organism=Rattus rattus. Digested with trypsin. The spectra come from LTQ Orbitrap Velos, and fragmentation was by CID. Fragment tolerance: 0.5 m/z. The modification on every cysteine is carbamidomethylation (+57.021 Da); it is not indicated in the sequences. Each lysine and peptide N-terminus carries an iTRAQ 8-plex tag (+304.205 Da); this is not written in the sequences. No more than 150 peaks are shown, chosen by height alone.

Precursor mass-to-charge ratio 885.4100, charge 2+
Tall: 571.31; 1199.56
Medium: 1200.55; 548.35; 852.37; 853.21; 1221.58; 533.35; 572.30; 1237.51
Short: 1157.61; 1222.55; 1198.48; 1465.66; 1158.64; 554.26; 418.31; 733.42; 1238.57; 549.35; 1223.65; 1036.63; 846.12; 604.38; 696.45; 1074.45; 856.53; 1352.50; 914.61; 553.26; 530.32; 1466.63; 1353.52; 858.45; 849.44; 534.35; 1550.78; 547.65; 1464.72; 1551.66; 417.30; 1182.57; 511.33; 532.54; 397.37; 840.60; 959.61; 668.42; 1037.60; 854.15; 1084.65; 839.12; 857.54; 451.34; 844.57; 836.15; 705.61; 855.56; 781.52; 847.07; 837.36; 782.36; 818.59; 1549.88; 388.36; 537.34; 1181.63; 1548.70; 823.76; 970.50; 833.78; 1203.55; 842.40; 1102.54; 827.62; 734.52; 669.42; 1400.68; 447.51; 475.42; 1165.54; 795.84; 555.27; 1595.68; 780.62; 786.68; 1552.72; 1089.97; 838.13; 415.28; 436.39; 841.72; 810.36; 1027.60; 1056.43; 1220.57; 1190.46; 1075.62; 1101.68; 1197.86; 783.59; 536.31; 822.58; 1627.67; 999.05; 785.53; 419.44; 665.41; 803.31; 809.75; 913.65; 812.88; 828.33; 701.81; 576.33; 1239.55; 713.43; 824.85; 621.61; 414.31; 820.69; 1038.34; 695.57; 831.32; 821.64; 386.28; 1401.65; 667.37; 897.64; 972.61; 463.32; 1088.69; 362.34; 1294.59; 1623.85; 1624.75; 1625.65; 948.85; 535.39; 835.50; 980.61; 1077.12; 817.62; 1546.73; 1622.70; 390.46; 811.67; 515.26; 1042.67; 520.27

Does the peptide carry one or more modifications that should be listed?
No, none.

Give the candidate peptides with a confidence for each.
LDYCGGGGDPGGGQR (0.99)

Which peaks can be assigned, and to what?
418.31 is b1, 419.44 is b1+i, 533.35 is b2, 534.35 is b2+i, 553.26 is y6-H2O, 554.26 is y6-NH3, 555.27 is y6-NH3+i, 571.31 is y6, 572.30 is y6+i, 696.45 is b3, 856.53 is b4, 857.54 is b4+i, 1074.45 is y12, 1075.62 is y12+i, 1199.56 is b9, 1200.55 is b9+i, 1237.51 is y13, 1238.57 is y13+i, 1352.50 is y14

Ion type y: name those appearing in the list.
y6, y12, y13 and y14.

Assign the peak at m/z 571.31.
m/z 571.31 is labelled y6, which refers to the last 6 residues (PGGGQR), charge 1+.